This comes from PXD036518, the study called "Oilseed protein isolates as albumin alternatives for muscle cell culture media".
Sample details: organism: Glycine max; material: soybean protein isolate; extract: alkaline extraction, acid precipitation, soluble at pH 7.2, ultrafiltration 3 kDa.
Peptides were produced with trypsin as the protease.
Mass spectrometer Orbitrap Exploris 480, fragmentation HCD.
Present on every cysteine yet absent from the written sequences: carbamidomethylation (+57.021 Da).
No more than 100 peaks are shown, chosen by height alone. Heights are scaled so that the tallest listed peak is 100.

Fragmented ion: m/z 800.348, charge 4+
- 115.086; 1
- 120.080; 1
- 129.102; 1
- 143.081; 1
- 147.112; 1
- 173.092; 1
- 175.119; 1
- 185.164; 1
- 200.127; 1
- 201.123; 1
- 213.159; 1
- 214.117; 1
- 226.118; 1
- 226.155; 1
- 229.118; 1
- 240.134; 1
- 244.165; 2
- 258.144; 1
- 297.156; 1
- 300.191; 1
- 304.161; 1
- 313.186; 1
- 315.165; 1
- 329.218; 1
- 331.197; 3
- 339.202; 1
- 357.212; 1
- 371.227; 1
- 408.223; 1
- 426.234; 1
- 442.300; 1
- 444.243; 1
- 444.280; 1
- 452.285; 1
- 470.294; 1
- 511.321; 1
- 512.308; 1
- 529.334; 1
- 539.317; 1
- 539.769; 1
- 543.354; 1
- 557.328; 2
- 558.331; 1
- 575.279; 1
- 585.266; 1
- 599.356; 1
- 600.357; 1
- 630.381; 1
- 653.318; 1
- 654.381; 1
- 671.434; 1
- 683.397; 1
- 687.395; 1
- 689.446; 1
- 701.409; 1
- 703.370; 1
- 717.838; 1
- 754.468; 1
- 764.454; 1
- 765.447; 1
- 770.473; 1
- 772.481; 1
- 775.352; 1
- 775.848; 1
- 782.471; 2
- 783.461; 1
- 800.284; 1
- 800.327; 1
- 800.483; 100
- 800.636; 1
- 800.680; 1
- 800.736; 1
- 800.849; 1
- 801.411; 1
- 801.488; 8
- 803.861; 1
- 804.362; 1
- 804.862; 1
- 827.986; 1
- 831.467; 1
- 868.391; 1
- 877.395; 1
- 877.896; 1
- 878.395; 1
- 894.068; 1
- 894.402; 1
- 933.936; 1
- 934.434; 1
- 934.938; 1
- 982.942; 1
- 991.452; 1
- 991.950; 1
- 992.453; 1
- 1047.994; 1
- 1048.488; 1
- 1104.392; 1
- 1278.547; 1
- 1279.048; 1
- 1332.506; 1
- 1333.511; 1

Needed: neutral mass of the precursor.
3197.363 Da, found by subtracting 1.00728 from the m/z and multiplying the difference by 4.

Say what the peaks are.
y1 +R at 175.119, y2 +E at 304.161, y5 +AAE at 575.279, y6 +K at 703.370, y7 +K at 831.467, y11^2 at 653.318, y12^2 +E at 717.838, y13^2 +D at 775.352, y14^2 +G at 803.861, y15^2 +F at 877.395, y15^3 at 585.266, y16^2 +L at 933.936, y17^2 +D at 991.452, y18^2 +L at 1047.994, b2 +AA at 143.081, b3 +A at 214.117, b4 +T at 315.165, b11 at 1104.392, b13 +LD at 1332.506, y15-H2O^2 at 868.391, y17-NH3^2 at 982.942, b4-H2O at 297.156, a2 at 115.086, immonium F at 120.080, y13^2 M+1 at 775.848, y14^2 M+1 at 804.362, y14^2 M+2 at 804.862, y15^2 M+1 at 877.896, y15^2 M+2 at 878.395, y16^2 M+1 at 934.434, y16^2 M+2 at 934.938, y17^2 M+1 at 991.950, y17^2 M+2 at 992.453, y18^2 M+1 at 1048.488, b13 M+1 at 1333.511

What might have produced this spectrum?
AAATAEEDDDDLDLFGDETEEDKKAAEER (99%)